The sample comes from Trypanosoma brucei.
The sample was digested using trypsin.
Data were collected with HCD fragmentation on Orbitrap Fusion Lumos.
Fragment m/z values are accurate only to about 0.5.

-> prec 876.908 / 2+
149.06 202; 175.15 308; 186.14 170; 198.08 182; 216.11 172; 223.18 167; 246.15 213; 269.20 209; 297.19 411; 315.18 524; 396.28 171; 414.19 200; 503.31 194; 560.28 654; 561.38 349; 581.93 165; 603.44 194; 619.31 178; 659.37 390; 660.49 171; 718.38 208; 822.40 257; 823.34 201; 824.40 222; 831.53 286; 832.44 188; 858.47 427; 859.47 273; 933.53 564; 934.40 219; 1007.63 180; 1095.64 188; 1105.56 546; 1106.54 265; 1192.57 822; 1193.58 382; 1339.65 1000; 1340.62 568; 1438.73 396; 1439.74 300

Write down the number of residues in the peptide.
Length: 18 residues.

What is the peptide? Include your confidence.
GGTVVFSGDGGTVGEEER [99%]

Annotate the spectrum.
1339.65 → y13
1192.57 → y12
1340.62 → y13 isotope
933.53 → y9
1105.56 → y11
315.18 → b4
858.47 → y8-H2O
297.19 → b4-H2O
1438.73 → y14
1193.58 → y12 isotope
175.15 → y1
1439.74 → y14 isotope
1106.54 → y11 isotope
718.38 → y6
414.19 → b5
198.08 → b3-H2O
619.31 → y5
216.11 → b3
396.28 → b5-H2O

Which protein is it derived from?
Uncharacterized protein (Tb10.70.1620, Q38B62), residues 250 to 267.

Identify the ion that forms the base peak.
Peak at m/z 1339.65, assigned y13: the last 13 residues (FSGDGGTVGEEER), charge 1+.

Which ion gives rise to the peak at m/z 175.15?
The peak at m/z 175.15 is y1: the last residue (R), charge 1+.

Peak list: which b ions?
b3, b4 and b5.